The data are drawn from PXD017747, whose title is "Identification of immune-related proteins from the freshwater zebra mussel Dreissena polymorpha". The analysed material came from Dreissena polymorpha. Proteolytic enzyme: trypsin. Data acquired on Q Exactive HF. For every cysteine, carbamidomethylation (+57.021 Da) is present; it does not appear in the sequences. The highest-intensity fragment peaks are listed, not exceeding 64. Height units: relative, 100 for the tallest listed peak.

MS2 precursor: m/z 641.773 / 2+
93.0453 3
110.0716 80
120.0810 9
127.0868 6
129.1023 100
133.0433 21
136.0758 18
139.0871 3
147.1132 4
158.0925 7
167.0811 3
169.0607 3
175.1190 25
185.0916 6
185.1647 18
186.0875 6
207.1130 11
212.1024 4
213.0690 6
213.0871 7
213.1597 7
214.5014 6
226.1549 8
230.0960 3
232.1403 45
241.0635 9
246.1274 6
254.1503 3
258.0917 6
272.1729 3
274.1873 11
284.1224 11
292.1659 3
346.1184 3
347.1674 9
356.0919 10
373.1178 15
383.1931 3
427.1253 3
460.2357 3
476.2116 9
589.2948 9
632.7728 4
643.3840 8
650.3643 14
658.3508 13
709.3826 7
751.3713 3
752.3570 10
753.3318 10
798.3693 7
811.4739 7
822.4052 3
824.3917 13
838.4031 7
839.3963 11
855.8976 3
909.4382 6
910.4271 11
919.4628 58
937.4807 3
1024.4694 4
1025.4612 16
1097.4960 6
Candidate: CPDASYIEN(+0.98)GR 0.99
Modifications: deamidation on N9
Molecular formula: C52H79N15O21S
Monoisotopic mass: 1281.5296 Da
Share of listed intensity explained: 31%
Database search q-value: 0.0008
Taxon: Dreissena polymorpha
Order not shown by the fragments: C1-P2
Ions assigned: 133.0433 -> a1+; 136.0758 -> Imm-Y; 158.0925 -> y1-NH3+; 175.1190 -> y1+; 230.0960 -> a2+; 232.1403 -> y2+; 258.0917 -> b2+; 284.1224 -> int PDA; 347.1674 -> y3+; 373.1178 -> b3+; 476.2116 -> y4+; 589.2948 -> y5+; 632.7728 -> precursor-H2O++; 752.3570 -> y6+; 839.3963 -> y7+; 910.4271 -> y8+; 1025.4612 -> y9+